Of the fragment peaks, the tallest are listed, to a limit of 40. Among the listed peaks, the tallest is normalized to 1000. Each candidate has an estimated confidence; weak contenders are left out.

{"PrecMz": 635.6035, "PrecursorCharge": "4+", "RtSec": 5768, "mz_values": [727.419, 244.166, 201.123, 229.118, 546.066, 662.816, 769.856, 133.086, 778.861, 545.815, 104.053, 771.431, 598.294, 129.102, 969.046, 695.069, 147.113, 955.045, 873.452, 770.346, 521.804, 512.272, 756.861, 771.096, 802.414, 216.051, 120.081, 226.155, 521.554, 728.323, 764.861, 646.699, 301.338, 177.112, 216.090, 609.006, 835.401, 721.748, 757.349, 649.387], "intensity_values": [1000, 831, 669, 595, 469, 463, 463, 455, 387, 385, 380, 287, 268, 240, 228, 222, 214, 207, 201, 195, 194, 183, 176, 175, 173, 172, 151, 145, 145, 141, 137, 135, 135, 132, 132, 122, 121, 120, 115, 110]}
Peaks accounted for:
147.113 y1 +K
244.166 y2 +P
649.387 y18 3+
695.069 y19 3+ +H
727.419 y20 3+ +P
545.815 y20 4+
771.096 y21 3+ +M
229.118 b2 +DL
129.102 y1-H2O
226.155 y2-H2O
201.123 a2
104.053 immonium M
546.066 y20 4+ iso1
771.431 y21 3+ iso1
Likeliest peptide: DLMPHDLARAALSGLLHRTNIPK, probability 90%
Elemental formula: C111H187N35O31S
Share of listed intensity explained: 52%
Backbone bonds with an ion: 6 of 22
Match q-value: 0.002
Protein match: Trifunctional enzyme subunit beta, mitochondrial (Hadhb, Q99JY0)
Protein positions: 74-96
Measured neutral mass: 2538.385 Da

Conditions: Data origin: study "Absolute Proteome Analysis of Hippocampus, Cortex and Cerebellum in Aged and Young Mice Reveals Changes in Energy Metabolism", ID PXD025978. Origin (species): Mus musculus. The sample: strain: C57BL/10J; extract: SDS lysate, MED FASP LysC and trypsin digest. Enzyme: trypsin. Setup: Q Exactive HF, HCD.